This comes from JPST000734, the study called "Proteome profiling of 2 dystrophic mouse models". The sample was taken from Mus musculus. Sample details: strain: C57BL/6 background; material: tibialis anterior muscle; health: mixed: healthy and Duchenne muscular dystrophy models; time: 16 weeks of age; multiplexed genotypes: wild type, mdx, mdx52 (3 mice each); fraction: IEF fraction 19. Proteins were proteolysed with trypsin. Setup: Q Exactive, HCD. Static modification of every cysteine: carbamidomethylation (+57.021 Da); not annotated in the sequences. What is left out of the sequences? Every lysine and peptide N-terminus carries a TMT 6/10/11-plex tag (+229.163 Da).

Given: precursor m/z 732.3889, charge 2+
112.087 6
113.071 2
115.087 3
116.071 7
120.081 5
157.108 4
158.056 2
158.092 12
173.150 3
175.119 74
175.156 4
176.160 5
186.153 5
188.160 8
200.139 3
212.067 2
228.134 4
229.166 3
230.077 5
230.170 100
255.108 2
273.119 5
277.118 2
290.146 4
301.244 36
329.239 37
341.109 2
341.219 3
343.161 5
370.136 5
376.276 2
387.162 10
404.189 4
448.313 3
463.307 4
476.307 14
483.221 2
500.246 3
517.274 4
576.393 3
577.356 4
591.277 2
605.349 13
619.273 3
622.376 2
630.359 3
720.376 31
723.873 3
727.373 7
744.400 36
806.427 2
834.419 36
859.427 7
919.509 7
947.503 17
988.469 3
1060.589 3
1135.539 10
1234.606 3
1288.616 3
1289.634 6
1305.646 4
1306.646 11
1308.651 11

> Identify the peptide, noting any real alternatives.
VFEDNLLNDR (99%)

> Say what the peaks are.
imm R-NH3 at 112.087 | imm F at 120.081 | y1-H2O at 157.108 | y1-NH3 at 158.092 | y1 at 175.119 | internal NL-CO at 200.139 | internal NL at 228.134 | internal DN at 230.077 | cleaved tag at 230.170 | y2-NH3 at 273.119 | internal FE at 277.118 | y2 at 290.146 | a1 at 301.244 | b1 at 329.239 | internal NLL at 341.219 | internal DNL at 343.161 | y3-NH3 at 387.162 | y3 at 404.189 | a2 at 448.313 | b2 at 476.307 | y4-NH3 at 500.246 | y4 at 517.274 | a3 at 577.356 | b3 at 605.349 | y5 at 630.359 | b4 at 720.376 | prec-NH3++ at 723.873 | y6-NH3 at 727.373 | y6 at 744.400 | a5 at 806.427 | b5 at 834.419 | y7 at 859.427 | a6 at 919.509 | b6 at 947.503 | y8 at 988.469 | b7 at 1060.589 | y9 at 1135.539

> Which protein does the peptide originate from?
Tubulin-specific chaperone D (Tbcd, Q8BYA0), residues 1032 to 1041.

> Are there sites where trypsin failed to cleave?
None were missed.

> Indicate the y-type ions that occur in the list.
y1, y2, y3, y4, y5, y6, y7, y8 and y9.

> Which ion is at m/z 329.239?
At m/z 329.239: b1, corresponding to the first residue (V), charge 1+.